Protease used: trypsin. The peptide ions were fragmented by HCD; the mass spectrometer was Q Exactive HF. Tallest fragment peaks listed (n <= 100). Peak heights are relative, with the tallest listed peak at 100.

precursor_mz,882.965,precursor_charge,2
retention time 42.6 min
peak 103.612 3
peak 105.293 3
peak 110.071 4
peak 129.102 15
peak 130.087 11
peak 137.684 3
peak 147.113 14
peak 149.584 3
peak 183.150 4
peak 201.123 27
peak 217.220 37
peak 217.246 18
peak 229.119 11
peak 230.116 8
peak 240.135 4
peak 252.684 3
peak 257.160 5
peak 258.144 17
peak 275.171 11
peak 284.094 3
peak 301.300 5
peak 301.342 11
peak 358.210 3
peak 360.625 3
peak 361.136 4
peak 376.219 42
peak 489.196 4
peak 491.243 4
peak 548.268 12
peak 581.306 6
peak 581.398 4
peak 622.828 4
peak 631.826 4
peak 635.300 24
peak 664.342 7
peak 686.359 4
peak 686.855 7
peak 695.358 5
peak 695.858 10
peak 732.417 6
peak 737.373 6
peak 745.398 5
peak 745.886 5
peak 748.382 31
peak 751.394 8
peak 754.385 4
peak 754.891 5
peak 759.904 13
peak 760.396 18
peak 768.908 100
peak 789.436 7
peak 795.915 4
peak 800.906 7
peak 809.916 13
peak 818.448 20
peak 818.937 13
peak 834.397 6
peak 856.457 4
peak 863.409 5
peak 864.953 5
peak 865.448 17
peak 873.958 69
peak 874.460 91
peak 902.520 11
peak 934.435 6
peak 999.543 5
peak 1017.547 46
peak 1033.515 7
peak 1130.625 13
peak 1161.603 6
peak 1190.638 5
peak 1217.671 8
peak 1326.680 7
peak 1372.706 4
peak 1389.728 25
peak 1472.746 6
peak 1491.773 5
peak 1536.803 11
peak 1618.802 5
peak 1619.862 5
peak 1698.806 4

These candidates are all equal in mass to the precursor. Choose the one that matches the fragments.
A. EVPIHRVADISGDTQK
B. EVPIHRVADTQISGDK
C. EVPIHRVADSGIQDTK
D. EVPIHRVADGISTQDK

It is A, EVPIHRVADISGDTQK.

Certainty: very high, 99%
Ion assignments:
- y1, 147.113
- y2, 275.171
- y3, 376.219
- y4, 491.243
- y5, 548.268
- y6, 635.300
- y7, 748.382
- y8, 863.409
- y9, 934.435
- y10, 1033.515
- y12, 1326.680
- y14, 1536.803
- y14^2, 768.908
- y15^2, 818.448
- b2, 229.119
- b6, 732.417
- b8, 902.520
- b9, 1017.547
- b10, 1130.625
- b11, 1217.671
- b13, 1389.728
- b13^2, 695.358
- b14^2, 745.886
- b15, 1618.802
- b15^2, 809.916
- y1-H2O, 129.102
- y1-NH3, 130.087
- y2-H2O, 257.160
- y2-NH3, 258.144
- y3-H2O, 358.210
- y14-H2O^2, 759.904
- y14-NH3^2, 760.396
- b9-H2O, 999.543
- b13-NH3, 1372.706
- b13-H2O^2, 686.359
- b13-NH3^2, 686.855
- b14-H2O, 1472.746
- b14-NH3^2, 737.373
- b15-H2O^2, 800.906
- a2, 201.123
- prec-H2O^2, 873.958
- prec-NH3^2, 874.460
- int TQ, 230.116
- int SGDT, 361.136
- immonium H, 110.071